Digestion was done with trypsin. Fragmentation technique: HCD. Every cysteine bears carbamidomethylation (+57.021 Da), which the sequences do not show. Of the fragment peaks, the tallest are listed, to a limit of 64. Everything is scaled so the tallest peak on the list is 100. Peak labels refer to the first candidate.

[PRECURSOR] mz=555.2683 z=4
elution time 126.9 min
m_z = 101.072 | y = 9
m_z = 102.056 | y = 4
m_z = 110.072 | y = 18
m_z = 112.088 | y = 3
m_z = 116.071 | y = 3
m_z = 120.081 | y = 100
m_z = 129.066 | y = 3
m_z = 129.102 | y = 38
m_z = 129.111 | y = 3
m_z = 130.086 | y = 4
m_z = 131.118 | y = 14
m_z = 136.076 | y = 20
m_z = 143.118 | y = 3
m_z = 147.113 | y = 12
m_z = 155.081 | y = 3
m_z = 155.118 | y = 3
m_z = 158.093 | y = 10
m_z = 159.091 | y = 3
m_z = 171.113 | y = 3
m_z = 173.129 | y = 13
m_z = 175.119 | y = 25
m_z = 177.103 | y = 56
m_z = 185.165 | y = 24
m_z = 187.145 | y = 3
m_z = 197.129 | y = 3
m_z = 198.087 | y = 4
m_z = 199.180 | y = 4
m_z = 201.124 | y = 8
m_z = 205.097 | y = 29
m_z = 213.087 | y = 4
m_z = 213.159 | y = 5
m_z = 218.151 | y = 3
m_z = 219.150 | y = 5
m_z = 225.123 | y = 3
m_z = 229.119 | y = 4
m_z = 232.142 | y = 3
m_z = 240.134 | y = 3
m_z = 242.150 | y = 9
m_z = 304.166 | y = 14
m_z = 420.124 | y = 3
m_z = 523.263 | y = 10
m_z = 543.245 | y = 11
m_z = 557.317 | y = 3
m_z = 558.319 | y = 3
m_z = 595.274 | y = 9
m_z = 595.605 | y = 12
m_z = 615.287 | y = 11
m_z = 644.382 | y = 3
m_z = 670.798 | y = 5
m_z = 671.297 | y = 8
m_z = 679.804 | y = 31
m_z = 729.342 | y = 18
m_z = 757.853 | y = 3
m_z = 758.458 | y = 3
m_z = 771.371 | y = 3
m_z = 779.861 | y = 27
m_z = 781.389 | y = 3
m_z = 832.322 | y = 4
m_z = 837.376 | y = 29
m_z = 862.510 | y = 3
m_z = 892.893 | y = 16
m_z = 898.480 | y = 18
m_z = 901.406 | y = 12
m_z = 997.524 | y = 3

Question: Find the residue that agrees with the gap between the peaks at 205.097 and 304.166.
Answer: Delta = 99.069; match: valine (V) (residue mass 99.068).

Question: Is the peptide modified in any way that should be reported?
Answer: None to report.

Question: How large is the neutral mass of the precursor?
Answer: It comes to 2217.044 Da, via (m/z − 1.00728) × 4.

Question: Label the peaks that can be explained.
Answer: y1 +R = 175.119, y4 +HCA = 543.245, y6 +CE = 832.322, y9²⁺ +QLR = 615.287, y10²⁺ +E = 679.804, y11²⁺ +V = 729.342, y12²⁺ +T = 779.861, y13²⁺ +D = 837.376, y14²⁺ +Q = 901.406, b2 +GF = 205.097, b3 +V = 304.166, y1-NH3 = 158.093, y10-H2O²⁺ = 670.798, y10-NH3²⁺ = 671.297, y14-NH3²⁺ = 892.893, a2 = 177.103, internal TV-CO = 173.129, internal VL-CO = 185.165, internal TV = 201.124, internal VL = 213.159, internal VE = 229.119, internal LQ = 242.150, Q immonium = 101.072, E immonium = 102.056, H immonium = 110.072, R-NH3 immonium = 112.088, F immonium = 120.081

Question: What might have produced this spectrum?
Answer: GFVLQDTVEQLRCEHCAR
Chance of being right: 0.99

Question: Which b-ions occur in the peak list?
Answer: b2 and b3.

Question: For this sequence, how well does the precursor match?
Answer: The error is +1.0 ppm relative to the theoretical m/z of 555.2678.

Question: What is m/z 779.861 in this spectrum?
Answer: The ion at m/z 779.861 is y12²⁺, corresponding to the last 12 residues (TVEQLRCEHCAR), charge 2+.

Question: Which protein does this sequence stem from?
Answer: Methionine--tRNA ligase, cytoplasmic (MARS1, P56192), residues 377 to 394.